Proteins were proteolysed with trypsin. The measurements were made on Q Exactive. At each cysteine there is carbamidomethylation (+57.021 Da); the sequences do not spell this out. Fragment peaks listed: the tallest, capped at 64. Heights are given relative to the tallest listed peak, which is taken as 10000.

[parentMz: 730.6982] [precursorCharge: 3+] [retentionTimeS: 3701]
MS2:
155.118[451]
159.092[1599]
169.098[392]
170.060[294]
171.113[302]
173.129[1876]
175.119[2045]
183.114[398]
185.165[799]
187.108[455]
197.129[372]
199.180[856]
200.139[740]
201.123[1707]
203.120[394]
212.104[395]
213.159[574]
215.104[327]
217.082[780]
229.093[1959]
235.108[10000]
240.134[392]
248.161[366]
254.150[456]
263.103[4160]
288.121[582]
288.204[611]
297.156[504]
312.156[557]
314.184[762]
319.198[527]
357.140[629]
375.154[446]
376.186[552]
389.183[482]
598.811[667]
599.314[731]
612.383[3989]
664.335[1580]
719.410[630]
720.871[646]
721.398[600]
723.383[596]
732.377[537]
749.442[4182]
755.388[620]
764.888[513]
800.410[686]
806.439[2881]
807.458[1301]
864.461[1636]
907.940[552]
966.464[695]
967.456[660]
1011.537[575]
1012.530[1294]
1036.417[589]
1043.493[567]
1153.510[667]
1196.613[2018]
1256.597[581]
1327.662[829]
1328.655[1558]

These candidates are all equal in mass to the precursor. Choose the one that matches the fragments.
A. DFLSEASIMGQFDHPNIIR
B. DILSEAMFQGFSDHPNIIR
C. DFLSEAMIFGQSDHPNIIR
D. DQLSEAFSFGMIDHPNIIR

Select A (DFLSEASIMGQFDHPNIIR). In terms of matched b and y ions, the counts are 14 for A, 5 for B, 8 for C and 5 for D.

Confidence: 99%
Peak labels: [(173.129, "int. LS-CO"), (175.119, "y1"), (183.114, "int. LS-H2O"), (201.123, "int. LS"), (212.104, "int. PN"), (217.082, "int. SE"), (235.108, "a2"), (263.103, "b2"), (288.121, "int. SEA"), (288.204, "y2"), (375.154, "int. SEAS"), (376.186, "b3"), (389.183, "int. SIMG"), (598.811, "y10^2"), (599.314, "y10^2 isotope"), (612.383, "y5"), (664.335, "y11^2"), (720.871, "y12^2"), (749.442, "y6"), (755.388, "y13-H2O^2"), (864.461, "y7"), (907.940, "y16^2"), (1011.537, "y8"), (1196.613, "y10"), (1327.662, "y11")]